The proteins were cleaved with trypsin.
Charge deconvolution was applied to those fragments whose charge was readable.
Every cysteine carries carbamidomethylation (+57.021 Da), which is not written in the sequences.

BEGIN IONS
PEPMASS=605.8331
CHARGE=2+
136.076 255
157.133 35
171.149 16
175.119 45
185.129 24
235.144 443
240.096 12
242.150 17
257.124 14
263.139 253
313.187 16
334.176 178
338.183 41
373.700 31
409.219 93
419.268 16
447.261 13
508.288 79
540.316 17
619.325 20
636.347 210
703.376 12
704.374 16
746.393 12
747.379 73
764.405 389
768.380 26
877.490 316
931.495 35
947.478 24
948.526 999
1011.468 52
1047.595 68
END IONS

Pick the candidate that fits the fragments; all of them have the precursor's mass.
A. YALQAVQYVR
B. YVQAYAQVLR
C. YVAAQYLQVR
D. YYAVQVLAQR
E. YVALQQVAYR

Candidate E.

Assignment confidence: confident, 99%
Matched peaks:
175.119  y1 +R
338.183  y2 +Y
409.219  y3 +A
508.288  y4 +V
636.347  y5 +Q
764.405  y6 +Q
877.490  y7 +L
948.526  y8 +A
1047.595  y9 +V
263.139  b2 +YV
334.176  b3 +A
447.261  b4 +L
703.376  b6 +QQ
619.325  y5-NH3
747.379  y6-NH3
931.495  y8-NH3
235.144  a2
419.268  a4
157.133  int(AL-CO)
185.129  int(AL)
242.150  int(LQ)
257.124  int(QQ)
313.187  int(ALQ)
136.076  imm. Y